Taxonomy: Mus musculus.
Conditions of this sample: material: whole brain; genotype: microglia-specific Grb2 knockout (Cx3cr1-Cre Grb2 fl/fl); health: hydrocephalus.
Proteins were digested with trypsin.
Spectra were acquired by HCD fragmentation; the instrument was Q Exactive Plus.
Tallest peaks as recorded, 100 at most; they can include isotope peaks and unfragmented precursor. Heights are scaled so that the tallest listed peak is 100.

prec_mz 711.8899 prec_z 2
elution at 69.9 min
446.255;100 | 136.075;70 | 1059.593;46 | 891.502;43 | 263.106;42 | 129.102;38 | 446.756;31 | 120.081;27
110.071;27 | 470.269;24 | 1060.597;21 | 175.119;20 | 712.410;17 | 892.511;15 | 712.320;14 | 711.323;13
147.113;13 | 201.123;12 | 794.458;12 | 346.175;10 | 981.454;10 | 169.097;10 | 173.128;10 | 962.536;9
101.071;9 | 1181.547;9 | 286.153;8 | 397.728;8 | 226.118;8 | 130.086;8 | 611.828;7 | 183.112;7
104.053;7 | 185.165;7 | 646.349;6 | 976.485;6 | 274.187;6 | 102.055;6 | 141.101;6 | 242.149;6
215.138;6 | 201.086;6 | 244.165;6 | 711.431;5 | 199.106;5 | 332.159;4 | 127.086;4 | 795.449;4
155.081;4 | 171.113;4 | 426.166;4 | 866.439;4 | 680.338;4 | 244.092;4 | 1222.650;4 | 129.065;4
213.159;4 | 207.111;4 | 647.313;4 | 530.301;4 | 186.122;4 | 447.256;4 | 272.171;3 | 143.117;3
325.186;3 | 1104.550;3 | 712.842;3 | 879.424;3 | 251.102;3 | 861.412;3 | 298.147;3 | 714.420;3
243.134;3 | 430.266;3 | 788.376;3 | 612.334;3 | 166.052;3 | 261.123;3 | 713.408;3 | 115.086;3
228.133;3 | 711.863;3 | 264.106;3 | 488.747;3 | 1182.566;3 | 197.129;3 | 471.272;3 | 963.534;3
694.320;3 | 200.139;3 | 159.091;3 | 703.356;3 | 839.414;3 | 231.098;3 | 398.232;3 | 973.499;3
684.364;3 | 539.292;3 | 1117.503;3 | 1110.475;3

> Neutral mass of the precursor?
Neutral mass = 2 × (m/z − 1.00728) = 1421.765 Da.

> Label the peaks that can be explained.
101.071 is Q immonium, 136.075 is Y immonium, 141.101 is internal-PA-CO, 169.097 is internal-PA, 171.113 is internal-PT-CO, 173.128 is a2, 175.119 is y1, 183.112 is b2-H2O, 197.129 is internal-VP, 199.106 is internal-PT, 200.139 is internal-QV-CO, 201.123 is b2, 226.118 is internal-PQ, 228.133 is internal-QV, 261.123 is internal-YP, 325.186 is internal-PQV, 332.159 is internal-YPA, 346.175 is b3-H2O, 397.728 is y7^2, 398.232 is y7^2+i, 446.255 is y8^2, 446.756 is y8^2+i, 447.256 is y8^2+2i, 470.269 is y4, 471.272 is y4+i, 530.301 is y10^2, 611.828 is y11^2, 612.334 is y11^2+i, 794.458 is y7, 891.502 is y8, 892.511 is y8+i, 962.536 is y9, 963.534 is y9+i, 1059.593 is y10, 1060.597 is y10+i, 1222.650 is y11

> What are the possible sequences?
VTYPAPPQVPPTR (0.99)

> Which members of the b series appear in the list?
b2.

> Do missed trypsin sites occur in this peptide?
None present.

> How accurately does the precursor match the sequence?
Using the theoretical m/z of 711.8906, one obtains an error of -1.0 ppm.